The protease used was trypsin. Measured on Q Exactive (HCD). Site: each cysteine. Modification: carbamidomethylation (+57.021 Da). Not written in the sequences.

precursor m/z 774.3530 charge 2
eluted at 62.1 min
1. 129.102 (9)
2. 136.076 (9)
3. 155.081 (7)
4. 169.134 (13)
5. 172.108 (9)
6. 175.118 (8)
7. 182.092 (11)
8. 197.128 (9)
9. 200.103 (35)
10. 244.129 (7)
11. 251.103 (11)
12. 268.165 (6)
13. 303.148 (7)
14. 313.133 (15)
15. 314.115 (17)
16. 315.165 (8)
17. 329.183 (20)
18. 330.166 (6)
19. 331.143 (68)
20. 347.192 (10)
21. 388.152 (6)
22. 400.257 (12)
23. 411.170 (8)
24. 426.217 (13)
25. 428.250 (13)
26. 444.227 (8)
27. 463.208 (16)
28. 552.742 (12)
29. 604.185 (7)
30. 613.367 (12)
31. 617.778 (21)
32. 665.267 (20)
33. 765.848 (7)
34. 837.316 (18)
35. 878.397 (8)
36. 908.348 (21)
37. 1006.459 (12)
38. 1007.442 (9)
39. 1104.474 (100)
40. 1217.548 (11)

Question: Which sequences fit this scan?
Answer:
* QAMLPVAGDSDCQR (secure)

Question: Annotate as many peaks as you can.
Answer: {"internal PV-CO": 169.13, "a2": 172.11, "y1": 175.12, "b2-H2O": 182.09, "internal PV": 197.13, "b2": 200.10, "internal PVA": 268.17, "a3": 303.15, "b3-H2O": 313.13, "b3-NH3": 314.12, "b3": 331.14, "b4-H2O": 426.22, "b4": 444.23, "y3": 463.21, "y10++": 552.74, "y5": 665.27, "y7": 837.32, "y8": 908.35, "y10": 1104.47, "y11": 1217.55}

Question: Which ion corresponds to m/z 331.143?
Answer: Peak m/z 331.143 -> b3: the first 3 residues (QAM), charge 1+.

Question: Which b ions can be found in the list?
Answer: b2, b3 and b4.

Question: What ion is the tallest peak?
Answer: The peak at m/z 1104.474 is the ion y10, which here means the last 10 residues (PVAGDSDCQR), charge 1+.

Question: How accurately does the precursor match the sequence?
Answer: Referenced to the computed m/z of 774.3507, the error is +3.0 ppm.